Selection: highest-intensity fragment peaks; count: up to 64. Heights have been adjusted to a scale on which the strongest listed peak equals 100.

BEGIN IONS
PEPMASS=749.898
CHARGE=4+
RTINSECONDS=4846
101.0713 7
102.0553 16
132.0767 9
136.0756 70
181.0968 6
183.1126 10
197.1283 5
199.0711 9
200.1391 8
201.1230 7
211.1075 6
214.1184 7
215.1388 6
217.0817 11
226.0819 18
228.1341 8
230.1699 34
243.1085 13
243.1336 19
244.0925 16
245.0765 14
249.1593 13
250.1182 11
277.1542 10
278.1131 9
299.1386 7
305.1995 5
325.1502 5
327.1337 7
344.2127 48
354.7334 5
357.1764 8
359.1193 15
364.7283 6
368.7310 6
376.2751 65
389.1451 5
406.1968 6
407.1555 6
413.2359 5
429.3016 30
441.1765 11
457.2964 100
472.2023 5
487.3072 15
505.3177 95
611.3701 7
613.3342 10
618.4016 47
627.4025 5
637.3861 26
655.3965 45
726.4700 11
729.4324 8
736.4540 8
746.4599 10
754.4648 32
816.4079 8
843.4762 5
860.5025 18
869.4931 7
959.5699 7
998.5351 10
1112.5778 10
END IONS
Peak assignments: imm(Q) at 101.0713, imm(E) at 102.0553, imm(Y) at 136.0756, int. TV-H2O at 183.1126, int. NL-CO at 200.1391, int. TV at 201.1230, int. VN at 214.1184, int. LE-CO at 215.1388, int. N[+0.9840]E-CO at 217.0817, int. EN-H2O at 226.0819, int. NL at 228.1341, whole tag at 230.1699, int. NQ at 243.1085, int. LE at 243.1336, int. EN at 244.0925, int. N[+0.9840]E at 245.0765, int. YL-CO at 249.1593, int. NY-CO at 250.1182, int. YL at 277.1542, int. NY at 278.1131, int. YY-CO at 299.1386, int. YY at 327.1337, b1 at 344.2127, int. ENL at 357.1764, int. N[+0.9840]EN at 359.1193, y4-H2O++ at 364.7283, y1 at 376.2751, int. ENY-H2O at 389.1451, int. YLE at 406.1968, int. ENY at 407.1555, a2 at 429.3016, int. NYY at 441.1765, b2 at 457.2964, int. N[+0.9840]ENL at 472.2023, y2-H2O at 487.3072, y2 at 505.3177, y3 at 618.4016, a4 at 627.4025, b4-H2O at 637.3861, b4 at 655.3965, a5 at 726.4700, y4-NH3 at 729.4324, b5-H2O at 736.4540, y4 at 746.4599, b5 at 754.4648, y5-NH3 at 843.4762, y5 at 860.5025, b6 at 869.4931, y6 at 959.5699, b7 at 998.5351, b8 at 1112.5778
Putative peptide: [+229.1629]-NIPTVN[+0.9840]ENLENYYLEVNQLEK[+229.1629] as its M+1 isotope
Posterior probability: 90%
Modifications: a TMT 6/10/11-plex tag on the N-terminus, deamidation on N6 and a TMT 6/10/11-plex tag on K21 | Elemental formula: C128[13C]8H213N29[15N]2O44 | Calculated mass: 2994.5592 Da | Explained intensity: 92% | Protein's organism: Homo sapiens | Neutral mass: 2995.563 Da (M+1 peak) | Order not fixed by the main ion series: P3-T4, L9-E15

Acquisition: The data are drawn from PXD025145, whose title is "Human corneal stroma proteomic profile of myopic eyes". Organism: Homo sapiens. Sample conditions: run type: fraction series; material: corneal stroma tissue (surgical lenticule); clinical group: myopia; tmt channels: low myopia (3 pools) and high myopia (3 pools); fraction: fraction 5. The proteins underwent trypsin digestion. The fragmentation method was HCD, and the measurements were made on Q Exactive.